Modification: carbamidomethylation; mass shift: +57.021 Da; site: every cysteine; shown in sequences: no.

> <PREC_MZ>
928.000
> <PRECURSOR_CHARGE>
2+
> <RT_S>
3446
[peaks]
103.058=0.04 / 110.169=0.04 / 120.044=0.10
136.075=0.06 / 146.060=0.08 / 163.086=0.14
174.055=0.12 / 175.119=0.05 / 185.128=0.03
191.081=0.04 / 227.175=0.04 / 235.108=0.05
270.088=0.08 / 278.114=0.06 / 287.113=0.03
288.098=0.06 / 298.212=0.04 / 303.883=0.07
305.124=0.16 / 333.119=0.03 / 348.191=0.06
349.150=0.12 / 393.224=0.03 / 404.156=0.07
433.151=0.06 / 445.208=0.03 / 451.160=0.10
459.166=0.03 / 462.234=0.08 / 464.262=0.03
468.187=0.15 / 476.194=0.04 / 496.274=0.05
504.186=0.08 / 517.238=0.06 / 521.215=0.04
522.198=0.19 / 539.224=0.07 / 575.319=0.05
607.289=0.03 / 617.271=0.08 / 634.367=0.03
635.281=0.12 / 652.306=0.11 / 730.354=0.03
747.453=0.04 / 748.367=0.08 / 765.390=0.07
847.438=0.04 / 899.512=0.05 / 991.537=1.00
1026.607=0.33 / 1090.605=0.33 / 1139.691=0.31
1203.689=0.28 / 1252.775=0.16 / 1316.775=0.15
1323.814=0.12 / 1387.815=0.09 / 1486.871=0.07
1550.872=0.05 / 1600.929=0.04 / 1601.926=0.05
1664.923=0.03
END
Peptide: W(kyn)NYALLVPM(ox)LGLAAFR - 0.90
PTMs: oxidation to kynurenine on W1 and oxidation on M9
Molecular formula: C88H135N21O21S
Protein match: Coiled-coil domain-containing protein 127 (CCDC127, Q96BQ5)
Residues: 26-41
Taxon: Homo sapiens
Measured neutral mass: 1853.985 Da
Ion assignments: Imm-Y = 136.075, a1 = 163.086, y1 = 175.119, int. AL = 185.128, int. LL = 227.175, int. YA = 235.108, int. NY = 278.114, b2-H2O = 287.113, b2-NH3 = 288.098, int. ALL = 298.212, b2 = 305.124, int. YAL = 348.191, int. NYA = 349.150, y3 = 393.224, b3-NH3 = 451.160, int. NYAL = 462.234, y4 = 464.262, b3 = 468.187, y9(2+) = 496.274, b4-H2O = 521.215, b4-NH3 = 522.198, b4 = 539.224, y6 = 634.367, b5-NH3 = 635.281, b5 = 652.306, y7 = 747.453, b6-NH3 = 748.367, b6 = 765.390, b7-NH3 = 847.438, y9 = 991.537, y10-CH4SO = 1026.607, y10 = 1090.605, y11-CH4SO = 1139.691, y11 = 1203.689, y12-CH4SO = 1252.775, y12 = 1316.775, y13-CH4SO = 1323.814, y13 = 1387.815, y14-CH4SO = 1486.871, y14 = 1550.872, y15-CH4SO = 1600.929, y15-CH4SO+i = 1601.926, y15 = 1664.923

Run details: The sample was obtained from Homo sapiens. Recorded for this sample: material: right atrium biopsy; clinical group: mitral valve regurgitation; fraction: 8. Cleavage enzyme: trypsin. Run on Q Exactive, fragmented with HCD.